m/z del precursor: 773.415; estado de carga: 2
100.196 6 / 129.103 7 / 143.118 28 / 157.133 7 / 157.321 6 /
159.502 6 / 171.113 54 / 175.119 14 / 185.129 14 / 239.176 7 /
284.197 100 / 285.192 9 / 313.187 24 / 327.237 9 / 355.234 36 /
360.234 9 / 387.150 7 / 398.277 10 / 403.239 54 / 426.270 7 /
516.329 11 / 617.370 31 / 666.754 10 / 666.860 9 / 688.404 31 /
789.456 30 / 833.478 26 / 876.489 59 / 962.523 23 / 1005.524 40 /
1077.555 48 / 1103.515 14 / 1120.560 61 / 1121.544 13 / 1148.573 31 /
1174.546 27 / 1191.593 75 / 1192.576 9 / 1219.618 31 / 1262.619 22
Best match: GILAADESTATIGK[Carbamyl]R - 90%
Modifications: carbamylation on K14; Chemical formula: C64H112N20O24; Theoretical neutral mass: 1544.8158 Da
Fragment annotation: 143.118 is a2 | 157.133 is internal LA-CO | 171.113 is b2 | 175.119 is y1 | 185.129 is internal LA | 284.197 is b3 | 327.237 is a4 | 355.234 is b4 | 387.150 is internal AADE | 398.277 is a5 | 403.239 is y3 | 426.270 is b5 | 516.329 is y4 | 617.370 is y5 | 688.404 is y6 | 789.456 is y7 | 876.489 is y8 | 1005.524 is y9 | 1103.515 is y10-NH3 | 1120.560 is y10 | 1191.593 is y11 | 1262.619 is y12

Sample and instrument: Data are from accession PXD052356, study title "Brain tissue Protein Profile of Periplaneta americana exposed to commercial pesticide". The biological source of the sample is Periplaneta americana. Sample details: material: brain tissue; treatment: commercial pesticide (Laxman Rekha). Proteins were subjected to digestion with trypsin. Data were collected with HCD fragmentation on Q Exactive.